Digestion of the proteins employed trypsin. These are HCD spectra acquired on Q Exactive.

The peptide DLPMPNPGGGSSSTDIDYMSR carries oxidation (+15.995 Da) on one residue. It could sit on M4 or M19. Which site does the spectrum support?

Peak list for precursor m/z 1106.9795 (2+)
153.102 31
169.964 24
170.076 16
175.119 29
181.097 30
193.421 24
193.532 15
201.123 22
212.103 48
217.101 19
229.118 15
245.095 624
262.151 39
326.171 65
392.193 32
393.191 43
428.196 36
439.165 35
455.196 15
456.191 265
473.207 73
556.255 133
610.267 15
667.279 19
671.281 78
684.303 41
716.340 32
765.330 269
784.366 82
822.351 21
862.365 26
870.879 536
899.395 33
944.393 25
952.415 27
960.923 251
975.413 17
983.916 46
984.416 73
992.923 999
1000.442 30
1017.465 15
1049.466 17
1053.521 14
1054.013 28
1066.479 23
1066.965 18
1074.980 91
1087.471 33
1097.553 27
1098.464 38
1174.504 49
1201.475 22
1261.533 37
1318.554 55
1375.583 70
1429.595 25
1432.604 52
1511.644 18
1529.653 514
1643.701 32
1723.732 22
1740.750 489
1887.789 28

It sits on M4: DLPM[+15.9949]PNPGGGSSSTDIDYMSR. Evidence: y17^2 at 870.879, y15 at 1529.653 and y17 at 1740.750. Fits M4. Does not fit M19.

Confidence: 99%
Assignments: 175.119 is y1, 201.123 is a2, 212.103 is int. PN, 217.101 is int. PM[+15.9949]-28, 229.118 is b2, 245.095 is int. PM[+15.9949], 262.151 is y2, 326.171 is b3, 393.191 is y3, 455.196 is b4-18, 456.191 is int. PM[+15.9949]PN, 473.207 is b4, 556.255 is y4, 610.267 is int. PM[+15.9949]PNPG, 667.279 is b6-17, 671.281 is y5, 684.303 is b6, 765.330 is y15^2, 784.366 is y6, 822.351 is y16^2, 862.365 is y17-17^2, 870.879 is y17^2, 899.395 is y7, 944.393 is y18^2, 952.415 is b10, 960.923 is y19-64^2, 983.916 is y19-18^2, 984.416 is y19-17^2, 992.923 is y19^2, 1000.442 is y8, 1017.465 is y20-64^2, 1049.466 is y20^2, 1074.980 is prec-64^2, 1087.471 is y9, 1098.464 is prec-17^2, 1174.504 is y10, 1261.533 is y11, 1318.554 is y12, 1375.583 is y13, 1429.595 is b15, 1432.604 is y14, 1511.644 is y15-18, 1529.653 is y15, 1643.701 is y16, 1723.732 is y17-17, 1740.750 is y17, 1887.789 is y18